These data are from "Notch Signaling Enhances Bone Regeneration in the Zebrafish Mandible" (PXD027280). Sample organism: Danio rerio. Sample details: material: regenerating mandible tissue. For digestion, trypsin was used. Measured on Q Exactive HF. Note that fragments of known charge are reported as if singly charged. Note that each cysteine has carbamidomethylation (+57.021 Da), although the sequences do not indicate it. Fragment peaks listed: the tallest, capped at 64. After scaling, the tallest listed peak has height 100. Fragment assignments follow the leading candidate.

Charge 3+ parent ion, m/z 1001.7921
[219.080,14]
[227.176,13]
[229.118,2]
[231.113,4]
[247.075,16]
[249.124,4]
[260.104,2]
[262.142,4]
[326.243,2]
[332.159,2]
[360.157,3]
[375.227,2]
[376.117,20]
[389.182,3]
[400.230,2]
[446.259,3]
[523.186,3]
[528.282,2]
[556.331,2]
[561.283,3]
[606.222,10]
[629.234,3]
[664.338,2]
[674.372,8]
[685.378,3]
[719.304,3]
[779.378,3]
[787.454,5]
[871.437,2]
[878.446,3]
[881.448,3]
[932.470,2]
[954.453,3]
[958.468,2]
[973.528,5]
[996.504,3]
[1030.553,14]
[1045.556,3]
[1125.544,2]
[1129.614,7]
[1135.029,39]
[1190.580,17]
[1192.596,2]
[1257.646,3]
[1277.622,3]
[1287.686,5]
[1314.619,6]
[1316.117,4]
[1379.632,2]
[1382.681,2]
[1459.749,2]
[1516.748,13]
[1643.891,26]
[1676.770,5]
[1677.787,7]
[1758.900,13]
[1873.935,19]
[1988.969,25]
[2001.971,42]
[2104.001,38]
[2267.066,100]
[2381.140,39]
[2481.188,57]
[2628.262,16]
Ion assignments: {"2267.07": "y19", "2481.19": "y21", "2104.00": "y18", "1643.89": "y14", "1988.97": "y17", "376.12": "b3", "1873.94": "y16", "1190.58": "y20²⁺", "247.08": "b2", "2628.26": "y22", "219.08": "a2", "1758.90": "y15", "606.22": "b5-H2O", "1314.62": "y22²⁺", "231.11": "internal FT-H2O", "249.12": "internal FT", "523.19": "b4", "685.38": "y5", "719.30": "b6-H2O", "871.44": "y15-NH3²⁺", "400.23": "y3", "528.28": "internal LEER", "556.33": "y4"}
Interpretation: DMEFTIYDDDDVATFLQGLEERPQR
Assignment confidence: secure
Molecular formula: C130H195N33O47S; Calculated monoisotopic mass: 3002.3604 Da; Error: -2.0 ppm; Explained intensity: 59%; Bonds covered: 13 of 24; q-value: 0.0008; Precursor neutral mass: 3002.354 Da